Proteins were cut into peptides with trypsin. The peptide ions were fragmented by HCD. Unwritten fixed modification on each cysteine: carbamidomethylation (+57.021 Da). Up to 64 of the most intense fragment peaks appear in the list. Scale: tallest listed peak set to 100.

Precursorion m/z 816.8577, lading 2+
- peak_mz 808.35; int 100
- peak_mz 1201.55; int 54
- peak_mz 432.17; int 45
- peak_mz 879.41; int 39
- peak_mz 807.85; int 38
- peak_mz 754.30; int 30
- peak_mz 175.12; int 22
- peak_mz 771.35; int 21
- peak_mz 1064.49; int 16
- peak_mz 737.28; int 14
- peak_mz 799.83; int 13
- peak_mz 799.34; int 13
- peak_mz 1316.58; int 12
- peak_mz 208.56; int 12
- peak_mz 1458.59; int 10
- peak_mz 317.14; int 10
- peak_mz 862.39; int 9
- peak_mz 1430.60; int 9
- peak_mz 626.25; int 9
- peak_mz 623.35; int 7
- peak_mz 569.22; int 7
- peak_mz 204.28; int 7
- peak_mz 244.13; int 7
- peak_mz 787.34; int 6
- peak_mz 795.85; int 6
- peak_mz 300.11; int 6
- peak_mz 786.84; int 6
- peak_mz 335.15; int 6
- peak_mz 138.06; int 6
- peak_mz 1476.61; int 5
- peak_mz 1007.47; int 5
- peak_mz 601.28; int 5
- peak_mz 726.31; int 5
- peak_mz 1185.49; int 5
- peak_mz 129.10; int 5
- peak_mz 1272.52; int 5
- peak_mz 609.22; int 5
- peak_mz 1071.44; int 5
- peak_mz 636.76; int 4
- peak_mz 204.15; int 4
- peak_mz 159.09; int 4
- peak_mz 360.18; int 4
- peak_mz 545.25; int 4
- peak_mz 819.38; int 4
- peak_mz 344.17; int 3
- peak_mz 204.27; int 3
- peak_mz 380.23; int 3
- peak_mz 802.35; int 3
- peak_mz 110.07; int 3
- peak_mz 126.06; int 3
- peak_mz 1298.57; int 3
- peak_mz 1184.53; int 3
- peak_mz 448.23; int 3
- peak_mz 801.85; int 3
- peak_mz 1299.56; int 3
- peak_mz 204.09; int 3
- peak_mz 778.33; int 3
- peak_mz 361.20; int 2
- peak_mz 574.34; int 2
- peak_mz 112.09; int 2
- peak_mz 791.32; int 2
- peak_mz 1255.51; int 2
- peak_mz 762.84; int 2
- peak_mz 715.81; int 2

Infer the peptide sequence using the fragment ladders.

For the precursor at m/z 816.8577 in charge state 2+, the neutral mass is 1631.701 Da.

y ions read from the C-terminal end; the starting point is water plus a proton (19.018):
y1 175.12: +156.10 = R
y2 361.20: +186.08 = W
y3 448.23: +87.03 = S
y 879.41: +431.18 = a gap, not read here
y 1007.47: +128.06 = Q
y 1064.49: +57.02 = G
y 1201.55: +137.06 = H
y 1316.58: +115.03 = D
Step from the last y ion to MH+: 316.13 = possibly C(+57.02) + R

b series (read from the N-terminus; start 1.007, a proton):
b2 317.14: +316.13 = possibly C(+57.02) + R
b3 432.17: +115.03 = D
b4 569.22: +137.05 = H
b5 626.25: +57.03 = G
b6 754.30: +128.05 = Q
b 1071.44: +317.14 = a gap, not read here
b 1185.49: +114.05 = N
b 1272.52: +87.03 = S
b 1458.59: +186.07 = W
Going from the last b ion to the whole peptide (MH+ minus water): 156.11 = R

Result: {316.13}DHGQ{317.14}NSWR, incomplete where a mass is shown.

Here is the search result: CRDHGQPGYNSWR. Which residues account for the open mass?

316.13 Da is C[+57.0215]R, whose residues add up to 316.132.
317.14 Da is PGY, whose residues add up to 317.138.
Its calculated mass is 1631.701 Da, and the precursor gives 1631.701.

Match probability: 0.99
Interpreted peaks: imm(H) = 110.07, imm(R-NH3) = 112.09, imm(W) = 159.09, y1 = 175.12, b2-NH3 = 300.11, b2 = 317.14, y2-NH3 = 344.17, y2 = 361.20, b3 = 432.17, y3 = 448.23, y4-NH3 = 545.25, b4 = 569.22, y10^2+ = 601.28, b5-NH3 = 609.22, b5 = 626.25, b11^2+ = 636.76, a6 = 726.31, b6-NH3 = 737.28, b6 = 754.30, parent-H2O^2+ = 807.85, parent-NH3^2+ = 808.35, y7-NH3 = 862.39, y7 = 879.41, y8 = 1007.47, y9 = 1064.49, b9 = 1071.44, y10-NH3 = 1184.53, b10 = 1185.49, y10 = 1201.55, b11 = 1272.52, y11-H2O = 1298.57, y11-NH3 = 1299.56, y11 = 1316.58, a12 = 1430.60, b12 = 1458.59